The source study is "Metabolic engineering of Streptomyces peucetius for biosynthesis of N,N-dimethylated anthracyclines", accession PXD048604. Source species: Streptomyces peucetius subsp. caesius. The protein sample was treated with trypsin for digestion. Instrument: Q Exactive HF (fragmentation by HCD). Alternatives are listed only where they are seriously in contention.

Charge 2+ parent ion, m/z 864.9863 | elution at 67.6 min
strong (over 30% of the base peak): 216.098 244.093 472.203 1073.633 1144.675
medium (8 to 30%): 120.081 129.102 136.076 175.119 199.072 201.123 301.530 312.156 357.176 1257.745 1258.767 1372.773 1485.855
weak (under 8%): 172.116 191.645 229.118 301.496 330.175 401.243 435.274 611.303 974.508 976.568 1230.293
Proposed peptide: (+57.02)-GELDIAPVTLVEFLR
Reliability: 60%
Runners-up: GE(+57.02)LDIAPVTLVEFLR (prob. 10%); anything else (prob. 30%)
Neutral mass: 1727.958 Da
Annotated peaks (first sequence): [(175.12, "y1"), (435.27, "y3"), (976.57, "y8"), (1073.63, "y9"), (1144.68, "y10"), (1257.75, "y11"), (1372.77, "y12"), (1485.86, "y13"), (244.09, "b2"), (357.18, "b3"), (472.20, "b4"), (216.10, "a2"), (201.12, "int. VT"), (229.12, "int. LD"), (120.08, "F immonium")]